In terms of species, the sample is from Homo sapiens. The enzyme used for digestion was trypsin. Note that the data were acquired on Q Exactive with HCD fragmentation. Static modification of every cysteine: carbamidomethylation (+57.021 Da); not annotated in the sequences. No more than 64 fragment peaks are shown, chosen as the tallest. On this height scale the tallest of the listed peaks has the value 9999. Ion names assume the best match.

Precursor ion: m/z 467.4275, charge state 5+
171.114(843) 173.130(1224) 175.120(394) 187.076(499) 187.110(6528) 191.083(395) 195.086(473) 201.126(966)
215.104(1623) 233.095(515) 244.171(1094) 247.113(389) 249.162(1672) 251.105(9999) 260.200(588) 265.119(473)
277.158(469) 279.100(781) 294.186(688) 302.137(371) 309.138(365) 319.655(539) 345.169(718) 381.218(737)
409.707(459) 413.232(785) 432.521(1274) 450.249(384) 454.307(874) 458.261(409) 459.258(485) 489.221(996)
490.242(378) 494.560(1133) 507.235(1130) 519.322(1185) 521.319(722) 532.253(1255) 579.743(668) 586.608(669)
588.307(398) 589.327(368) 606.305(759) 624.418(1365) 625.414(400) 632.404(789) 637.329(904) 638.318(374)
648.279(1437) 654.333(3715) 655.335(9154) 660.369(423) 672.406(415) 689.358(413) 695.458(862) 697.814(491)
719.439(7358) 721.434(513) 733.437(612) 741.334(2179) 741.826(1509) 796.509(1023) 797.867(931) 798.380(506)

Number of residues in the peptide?
19 residues in total.

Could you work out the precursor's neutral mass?
Neutral mass: 2332.101 Da; formula: (m/z − 1.00728) × 5.

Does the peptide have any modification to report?
Negative.

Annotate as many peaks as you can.
175.12: y1 +R
413.23: y3 +HT
215.10: y5+++ +DD
579.74: y9++
648.28: y10++ +H
432.52: y10+++
697.81: y11++ +V
741.33: y12++ +S
494.56: y12+++
797.87: y13++ +L
532.25: y13+++
586.61: y14+++ +Y
171.11: b2 +GL
588.31: b10++

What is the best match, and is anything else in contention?
GLEYLYLSVHDEDRDDHTR (firm, 99%)

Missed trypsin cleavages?
1 missed, following R14.

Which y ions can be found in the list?
y1, y3, y5, y9, y10, y11, y12, y13 and y14.